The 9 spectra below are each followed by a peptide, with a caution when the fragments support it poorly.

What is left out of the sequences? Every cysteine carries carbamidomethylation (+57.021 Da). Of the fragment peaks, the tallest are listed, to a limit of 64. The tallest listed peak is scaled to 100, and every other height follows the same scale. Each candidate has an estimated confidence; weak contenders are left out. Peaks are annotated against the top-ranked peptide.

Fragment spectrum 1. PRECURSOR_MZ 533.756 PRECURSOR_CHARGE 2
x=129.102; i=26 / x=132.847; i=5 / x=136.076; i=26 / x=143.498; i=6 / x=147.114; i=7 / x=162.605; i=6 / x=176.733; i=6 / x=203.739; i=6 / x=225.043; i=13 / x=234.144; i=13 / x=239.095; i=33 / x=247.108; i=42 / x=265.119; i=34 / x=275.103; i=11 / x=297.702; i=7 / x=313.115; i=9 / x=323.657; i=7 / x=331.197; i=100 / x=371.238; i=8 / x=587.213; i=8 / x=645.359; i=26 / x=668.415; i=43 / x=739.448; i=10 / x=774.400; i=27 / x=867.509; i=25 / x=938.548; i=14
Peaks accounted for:
- y1-H2O, 129.102
- Imm-Y, 136.076
- y1, 147.114
- y2, 234.144
- a2, 265.119
- b2-H2O, 275.103
- y3, 331.197
- y6, 645.359
- y7, 774.400
Shortlist:
  EYENSLPSK, probability 95%
Protein match: ADP-ribosyl cyclase/cyclic ADP-ribose hydrolase (LOC113505767, A0A7E5WU66)
Protein's organism: Trichoplusia ni
Residues whose order the peaks leave open: E1-Y2, N4-L6

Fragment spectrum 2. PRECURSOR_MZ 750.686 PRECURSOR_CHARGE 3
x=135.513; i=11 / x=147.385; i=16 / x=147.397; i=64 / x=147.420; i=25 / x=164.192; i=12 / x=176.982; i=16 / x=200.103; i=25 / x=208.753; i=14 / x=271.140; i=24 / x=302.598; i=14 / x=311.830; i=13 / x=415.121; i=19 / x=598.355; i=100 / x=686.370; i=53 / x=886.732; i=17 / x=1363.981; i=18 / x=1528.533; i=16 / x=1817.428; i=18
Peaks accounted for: nothing assigned
Shortlist: none found

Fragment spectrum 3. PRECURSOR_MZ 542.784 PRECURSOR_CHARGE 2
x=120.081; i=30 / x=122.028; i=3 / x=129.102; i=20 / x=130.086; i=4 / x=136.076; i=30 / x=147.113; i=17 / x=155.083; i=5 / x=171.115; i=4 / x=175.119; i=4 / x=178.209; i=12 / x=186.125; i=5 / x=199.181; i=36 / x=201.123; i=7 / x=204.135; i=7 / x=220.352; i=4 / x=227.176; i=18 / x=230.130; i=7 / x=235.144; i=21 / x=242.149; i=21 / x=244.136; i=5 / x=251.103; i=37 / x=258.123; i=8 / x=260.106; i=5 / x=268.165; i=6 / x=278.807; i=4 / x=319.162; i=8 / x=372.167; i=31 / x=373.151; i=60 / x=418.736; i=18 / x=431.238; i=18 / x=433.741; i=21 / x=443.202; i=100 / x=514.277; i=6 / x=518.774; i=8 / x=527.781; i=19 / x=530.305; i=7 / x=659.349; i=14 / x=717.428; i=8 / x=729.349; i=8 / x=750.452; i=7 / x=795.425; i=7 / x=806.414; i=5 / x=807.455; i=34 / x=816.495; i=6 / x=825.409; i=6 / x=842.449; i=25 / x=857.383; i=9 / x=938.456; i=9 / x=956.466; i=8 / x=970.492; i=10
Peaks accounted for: nothing assigned
Shortlist: no confident match

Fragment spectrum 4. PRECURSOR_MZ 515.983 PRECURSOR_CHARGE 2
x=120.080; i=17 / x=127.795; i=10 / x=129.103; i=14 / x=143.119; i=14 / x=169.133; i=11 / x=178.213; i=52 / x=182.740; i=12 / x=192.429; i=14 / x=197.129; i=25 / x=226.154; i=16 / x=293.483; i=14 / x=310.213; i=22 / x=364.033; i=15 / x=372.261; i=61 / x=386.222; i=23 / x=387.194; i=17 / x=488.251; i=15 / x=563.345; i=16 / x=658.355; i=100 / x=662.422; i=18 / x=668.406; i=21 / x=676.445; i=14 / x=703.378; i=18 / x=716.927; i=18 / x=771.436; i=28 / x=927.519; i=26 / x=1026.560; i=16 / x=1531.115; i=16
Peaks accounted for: nothing assigned
Shortlist: no peptide assigned

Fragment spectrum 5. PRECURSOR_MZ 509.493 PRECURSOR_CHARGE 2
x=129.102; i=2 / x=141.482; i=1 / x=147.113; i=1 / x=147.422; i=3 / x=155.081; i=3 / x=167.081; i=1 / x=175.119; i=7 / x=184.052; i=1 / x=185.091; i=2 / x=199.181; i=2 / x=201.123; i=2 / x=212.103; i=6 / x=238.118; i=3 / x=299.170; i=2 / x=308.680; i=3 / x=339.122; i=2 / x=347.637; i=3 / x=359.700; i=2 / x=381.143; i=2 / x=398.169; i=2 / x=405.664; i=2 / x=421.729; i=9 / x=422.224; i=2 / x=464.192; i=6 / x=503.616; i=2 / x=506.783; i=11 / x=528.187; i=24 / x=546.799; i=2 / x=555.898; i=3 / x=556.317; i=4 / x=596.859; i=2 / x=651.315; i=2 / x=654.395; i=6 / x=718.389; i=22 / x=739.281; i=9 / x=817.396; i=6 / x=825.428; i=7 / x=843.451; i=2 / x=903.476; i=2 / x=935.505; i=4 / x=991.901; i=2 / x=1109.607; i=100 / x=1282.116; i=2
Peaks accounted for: nothing assigned
Shortlist: no peptide assigned

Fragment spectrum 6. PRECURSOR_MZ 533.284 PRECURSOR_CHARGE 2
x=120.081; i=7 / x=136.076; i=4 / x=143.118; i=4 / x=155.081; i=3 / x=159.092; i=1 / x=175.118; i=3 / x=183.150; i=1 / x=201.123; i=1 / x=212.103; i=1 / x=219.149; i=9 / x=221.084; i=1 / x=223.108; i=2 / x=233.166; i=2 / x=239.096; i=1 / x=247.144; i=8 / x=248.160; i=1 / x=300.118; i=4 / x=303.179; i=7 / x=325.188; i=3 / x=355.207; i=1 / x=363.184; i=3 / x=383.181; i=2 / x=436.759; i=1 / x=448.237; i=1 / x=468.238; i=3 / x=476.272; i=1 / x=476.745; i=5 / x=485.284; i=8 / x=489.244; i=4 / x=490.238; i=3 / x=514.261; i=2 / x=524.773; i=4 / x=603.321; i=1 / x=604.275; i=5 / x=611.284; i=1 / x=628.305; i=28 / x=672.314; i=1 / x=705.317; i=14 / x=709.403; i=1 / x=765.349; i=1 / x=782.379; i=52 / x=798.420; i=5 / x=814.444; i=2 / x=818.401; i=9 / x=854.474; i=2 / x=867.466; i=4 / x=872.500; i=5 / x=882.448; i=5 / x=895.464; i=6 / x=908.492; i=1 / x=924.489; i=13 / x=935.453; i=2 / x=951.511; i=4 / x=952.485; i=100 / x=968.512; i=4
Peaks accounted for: nothing assigned
Shortlist: unidentified

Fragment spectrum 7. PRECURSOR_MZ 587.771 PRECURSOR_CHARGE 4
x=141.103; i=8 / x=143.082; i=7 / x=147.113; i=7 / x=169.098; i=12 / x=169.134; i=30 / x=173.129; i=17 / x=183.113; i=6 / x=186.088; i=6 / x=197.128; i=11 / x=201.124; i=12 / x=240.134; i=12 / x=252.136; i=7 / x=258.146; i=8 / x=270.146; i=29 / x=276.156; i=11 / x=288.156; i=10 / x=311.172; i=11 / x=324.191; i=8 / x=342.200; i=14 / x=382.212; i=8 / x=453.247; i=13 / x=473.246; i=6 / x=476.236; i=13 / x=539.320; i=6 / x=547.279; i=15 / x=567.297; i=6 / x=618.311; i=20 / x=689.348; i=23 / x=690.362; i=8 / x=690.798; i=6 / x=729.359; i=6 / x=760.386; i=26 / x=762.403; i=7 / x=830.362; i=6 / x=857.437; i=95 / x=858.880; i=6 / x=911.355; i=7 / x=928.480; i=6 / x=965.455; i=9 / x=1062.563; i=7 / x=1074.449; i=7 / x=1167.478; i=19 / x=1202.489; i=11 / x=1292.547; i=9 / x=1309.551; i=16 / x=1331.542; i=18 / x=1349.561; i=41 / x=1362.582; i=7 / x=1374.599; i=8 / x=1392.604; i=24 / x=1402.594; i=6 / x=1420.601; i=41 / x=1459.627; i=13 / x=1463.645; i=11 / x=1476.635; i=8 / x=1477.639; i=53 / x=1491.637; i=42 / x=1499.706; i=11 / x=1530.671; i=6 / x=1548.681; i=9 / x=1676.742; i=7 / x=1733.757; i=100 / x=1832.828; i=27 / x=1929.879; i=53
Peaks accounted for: nothing assigned
Shortlist: not identified

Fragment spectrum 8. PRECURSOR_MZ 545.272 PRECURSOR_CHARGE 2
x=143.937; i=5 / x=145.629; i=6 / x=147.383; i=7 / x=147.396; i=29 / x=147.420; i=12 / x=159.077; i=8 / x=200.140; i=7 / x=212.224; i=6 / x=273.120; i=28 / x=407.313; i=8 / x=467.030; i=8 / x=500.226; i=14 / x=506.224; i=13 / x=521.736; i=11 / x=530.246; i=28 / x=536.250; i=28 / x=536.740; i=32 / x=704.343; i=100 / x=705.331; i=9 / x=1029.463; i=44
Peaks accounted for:
- b2, 159.077
- b3, 273.120
- y6, 704.343
Shortlist:
  SANIPMNSQK, probability 70%

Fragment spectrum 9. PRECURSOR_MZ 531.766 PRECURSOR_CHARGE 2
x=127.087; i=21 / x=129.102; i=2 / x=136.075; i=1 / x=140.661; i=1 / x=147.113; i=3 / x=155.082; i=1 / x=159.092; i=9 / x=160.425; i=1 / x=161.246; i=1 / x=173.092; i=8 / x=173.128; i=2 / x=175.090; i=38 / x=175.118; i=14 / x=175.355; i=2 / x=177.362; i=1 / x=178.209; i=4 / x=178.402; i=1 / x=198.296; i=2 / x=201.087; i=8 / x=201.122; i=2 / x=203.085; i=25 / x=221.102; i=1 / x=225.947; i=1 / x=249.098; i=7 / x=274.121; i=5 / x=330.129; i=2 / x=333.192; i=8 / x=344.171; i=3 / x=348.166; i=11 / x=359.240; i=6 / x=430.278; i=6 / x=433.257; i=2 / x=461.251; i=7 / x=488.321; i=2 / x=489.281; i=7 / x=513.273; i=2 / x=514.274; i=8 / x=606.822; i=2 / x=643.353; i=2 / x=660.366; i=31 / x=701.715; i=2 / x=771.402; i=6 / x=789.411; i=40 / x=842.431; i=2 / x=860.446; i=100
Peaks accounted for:
- int. TA-H2O, 155.082
- int. TA, 173.092
- a2, 175.090
- y1, 175.118
- int. AE, 201.087
- b2, 203.085
- b3, 274.121
- int. AEE, 330.129
- y3, 359.240
- y4, 430.278
- y6, 660.366
- y7-H2O, 771.402
- y7, 789.411
- y8-H2O, 842.431
- y8, 860.446
Shortlist:
  AMAEETAALR, probability 95%
Residues whose order the peaks leave open: A1-M2, E5-T6, A8-L9

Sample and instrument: Organisms in this study: Spodoptera frugiperda and Trichoplusia ni. Proteins were proteolysed with trypsin. Charge deconvolution was applied to those fragments whose charge was readable.